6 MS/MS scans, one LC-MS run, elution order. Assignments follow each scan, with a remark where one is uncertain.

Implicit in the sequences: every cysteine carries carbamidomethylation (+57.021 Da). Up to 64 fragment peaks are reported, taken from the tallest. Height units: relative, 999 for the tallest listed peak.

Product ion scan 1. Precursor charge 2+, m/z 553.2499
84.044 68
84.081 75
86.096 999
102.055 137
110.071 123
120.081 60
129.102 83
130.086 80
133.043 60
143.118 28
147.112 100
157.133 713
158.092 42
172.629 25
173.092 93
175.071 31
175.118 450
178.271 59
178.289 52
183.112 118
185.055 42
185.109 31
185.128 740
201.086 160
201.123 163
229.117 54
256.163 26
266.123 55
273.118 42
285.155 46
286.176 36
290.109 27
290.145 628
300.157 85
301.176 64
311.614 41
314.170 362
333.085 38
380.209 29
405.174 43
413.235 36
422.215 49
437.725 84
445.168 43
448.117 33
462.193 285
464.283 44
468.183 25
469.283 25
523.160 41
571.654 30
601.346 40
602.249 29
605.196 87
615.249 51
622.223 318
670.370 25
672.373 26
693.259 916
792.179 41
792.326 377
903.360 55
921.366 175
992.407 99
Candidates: {"LAEVACGDDR": "very high"}
Annotated peaks:
84.04 → imm. E-H2O
86.10 → imm. L/I
102.06 → imm. E
133.04 → imm. C(cam)
157.13 → a2
158.09 → y1-NH3
173.09 → int. AE-CO
175.12 → y1
185.13 → b2
201.09 → int. AE
201.12 → int. EV-CO
229.12 → int. EV
273.12 → y2-NH3
286.18 → a3
290.15 → y2
300.16 → int. AEV
311.61 → y5++
314.17 → b3
333.09 → int. CGD
405.17 → y3
413.24 → b4
445.17 → y4-NH3
462.19 → y4
605.20 → y5-NH3
622.22 → y5
693.26 → y6
792.33 → y7
903.36 → y8-H2O
921.37 → y8
992.41 → y9

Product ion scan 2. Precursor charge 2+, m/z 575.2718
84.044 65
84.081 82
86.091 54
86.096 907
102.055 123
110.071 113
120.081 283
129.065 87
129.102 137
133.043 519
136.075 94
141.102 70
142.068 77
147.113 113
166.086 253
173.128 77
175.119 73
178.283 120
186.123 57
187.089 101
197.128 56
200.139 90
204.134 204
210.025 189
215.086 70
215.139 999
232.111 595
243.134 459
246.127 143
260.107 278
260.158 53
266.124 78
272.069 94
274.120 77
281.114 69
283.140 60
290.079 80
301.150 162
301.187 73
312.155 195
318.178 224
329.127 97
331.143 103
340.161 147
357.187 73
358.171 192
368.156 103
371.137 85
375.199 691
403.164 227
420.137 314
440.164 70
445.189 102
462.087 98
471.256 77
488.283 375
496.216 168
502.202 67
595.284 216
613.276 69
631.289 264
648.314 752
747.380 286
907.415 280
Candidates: {"LECVCLGNGK": "very high"}
Annotated peaks:
84.04 → imm. E-H2O
84.08 → imm. K-NH3
86.10 → imm. L/I
102.06 → imm. E
129.10 → y1-H2O
133.04 → imm. C(cam)
147.11 → y1
186.12 → y2-H2O
204.13 → y2
215.14 → a2
232.11 → int. CV-CO
243.13 → b2
246.13 → int. CL-CO
260.11 → int. CV
272.07 → int. EC-H2O
274.12 → int. CL
290.08 → int. EC
301.15 → y3-NH3
318.18 → y3
331.14 → int. CLG
357.19 → y4-H2O
358.17 → y4-NH3
375.20 → y4
403.16 → b3
420.14 → int. CVC
445.19 → int. CLGN
471.26 → y5-NH3
488.28 → y5
631.29 → y6-NH3
648.31 → y6
747.38 → y7
907.42 → y8

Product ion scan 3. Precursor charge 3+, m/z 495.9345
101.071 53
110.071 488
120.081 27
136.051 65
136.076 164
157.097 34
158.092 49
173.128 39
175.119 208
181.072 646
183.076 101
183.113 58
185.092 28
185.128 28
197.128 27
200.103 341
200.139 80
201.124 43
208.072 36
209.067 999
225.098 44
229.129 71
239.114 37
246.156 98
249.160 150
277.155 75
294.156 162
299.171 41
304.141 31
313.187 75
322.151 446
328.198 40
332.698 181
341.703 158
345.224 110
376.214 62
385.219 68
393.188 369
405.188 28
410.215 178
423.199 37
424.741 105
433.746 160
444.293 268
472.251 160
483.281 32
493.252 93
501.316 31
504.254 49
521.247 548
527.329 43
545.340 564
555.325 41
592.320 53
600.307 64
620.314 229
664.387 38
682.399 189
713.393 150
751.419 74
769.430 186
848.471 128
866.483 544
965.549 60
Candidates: {"ALQPAADHKPGPGAR": "moderate"}
Annotated peaks:
101.07 → imm. Q
110.07 → imm. H
158.09 → y1-NH3
175.12 → y1
185.13 → b2
229.13 → y5++
246.16 → y2
313.19 → b3
341.70 → y7++
592.32 → b12++
682.40 → y7

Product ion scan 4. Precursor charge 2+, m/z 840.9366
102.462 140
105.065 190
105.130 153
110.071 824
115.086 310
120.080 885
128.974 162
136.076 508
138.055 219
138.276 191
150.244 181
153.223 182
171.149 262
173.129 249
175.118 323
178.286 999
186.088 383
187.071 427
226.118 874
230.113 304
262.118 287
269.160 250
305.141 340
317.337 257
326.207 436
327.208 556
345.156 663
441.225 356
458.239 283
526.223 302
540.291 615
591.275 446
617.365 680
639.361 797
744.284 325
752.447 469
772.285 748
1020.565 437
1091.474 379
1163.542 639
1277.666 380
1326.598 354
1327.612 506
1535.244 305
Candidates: {"VVGFHVLGPNAGEVTQG": "high"}
Annotated peaks:
110.07 → imm. H
120.08 → imm. F
171.15 → a2
186.09 → y2-H2O
187.07 → y2-NH3
305.14 → y3
441.23 → int. VGFH
540.29 → b5
639.36 → b6
752.45 → b7
1020.57 → b10
1277.67 → b13

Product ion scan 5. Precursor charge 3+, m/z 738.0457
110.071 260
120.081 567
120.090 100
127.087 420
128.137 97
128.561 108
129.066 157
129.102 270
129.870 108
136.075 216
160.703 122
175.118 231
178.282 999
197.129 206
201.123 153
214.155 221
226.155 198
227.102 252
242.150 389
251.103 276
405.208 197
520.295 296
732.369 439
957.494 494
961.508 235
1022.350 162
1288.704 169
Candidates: {"QINNPEVEVDITKPDMTIR": "high"}
Annotated peaks:
175.12 → y1
214.16 → a2
242.15 → b2
520.30 → y4
732.37 → y6
961.51 → y8
1288.70 → y11

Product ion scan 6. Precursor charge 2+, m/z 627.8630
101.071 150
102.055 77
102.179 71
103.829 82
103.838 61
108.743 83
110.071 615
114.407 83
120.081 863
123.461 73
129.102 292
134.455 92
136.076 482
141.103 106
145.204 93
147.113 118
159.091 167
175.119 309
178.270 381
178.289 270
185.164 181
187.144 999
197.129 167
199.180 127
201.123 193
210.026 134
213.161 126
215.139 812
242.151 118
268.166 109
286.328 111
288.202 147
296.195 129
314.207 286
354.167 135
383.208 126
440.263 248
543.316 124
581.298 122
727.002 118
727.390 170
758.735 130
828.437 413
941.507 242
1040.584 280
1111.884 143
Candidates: {"TIVITWTPAPR": "very high"}
Annotated peaks:
159.09 → imm. W
175.12 → y1
185.16 → int. IV-CO
187.14 → a2
197.13 → b2-H2O
213.16 → int. IV
215.14 → b2
296.20 → b3-H2O
314.21 → b3
440.26 → y4
727.39 → y6
828.44 → y7
941.51 → y8
1040.58 → y9

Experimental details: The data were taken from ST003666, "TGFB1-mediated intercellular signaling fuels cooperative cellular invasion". The sample was taken from Homo sapiens. The study asks how leader and follower cell subpopulations, isolated from a collectively invading cancer cell population by image-guided selection (SaGA), communicate during cooperative invasion. Conditioned media from the two subpopulations were compared by label-free proteomics to define differences in their secreted proteins. Sample details: material: conditioned medium; strain: leader subpopulation. Peptides were produced with trypsin as the protease. Acquisition details: instrument Thermo Orbitrap Fusion Lumos Tribrid, fragmentation HCD.